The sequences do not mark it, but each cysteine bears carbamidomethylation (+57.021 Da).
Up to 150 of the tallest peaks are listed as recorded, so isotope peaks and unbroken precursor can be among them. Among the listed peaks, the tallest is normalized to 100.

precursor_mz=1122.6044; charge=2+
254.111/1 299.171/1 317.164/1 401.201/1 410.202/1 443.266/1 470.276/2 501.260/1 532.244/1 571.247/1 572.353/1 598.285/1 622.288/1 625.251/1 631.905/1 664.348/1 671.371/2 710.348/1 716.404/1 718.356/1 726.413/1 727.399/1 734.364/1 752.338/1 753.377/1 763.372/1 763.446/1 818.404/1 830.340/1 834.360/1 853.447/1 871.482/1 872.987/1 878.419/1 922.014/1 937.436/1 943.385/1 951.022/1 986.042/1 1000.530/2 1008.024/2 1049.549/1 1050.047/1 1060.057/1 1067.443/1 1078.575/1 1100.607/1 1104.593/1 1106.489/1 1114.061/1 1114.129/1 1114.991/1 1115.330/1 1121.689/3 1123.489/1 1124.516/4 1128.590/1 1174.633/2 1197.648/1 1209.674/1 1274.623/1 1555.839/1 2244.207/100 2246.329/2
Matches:
#1 TKDGVAVTVEAGGKIEQLTAEK (60%)
#2 something else (40%)
Assignments:
precursor 2244.207
b7 671.371
y20(2+) 1008.024
b10 1000.530
b21(2+) 1049.549
b12 1128.590
y18(2+) 922.014
b21(2+) iso1 1050.047
b9 871.482
b5 501.260
b16 1555.839

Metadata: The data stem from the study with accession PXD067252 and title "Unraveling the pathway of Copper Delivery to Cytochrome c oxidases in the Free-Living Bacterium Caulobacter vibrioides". The material is from Caulobacter vibrioides NA1000. Experimental condition: strain: NA1000; material: whole cells. Proteins were digested with trypsin. Acquired on timsTOF Pro.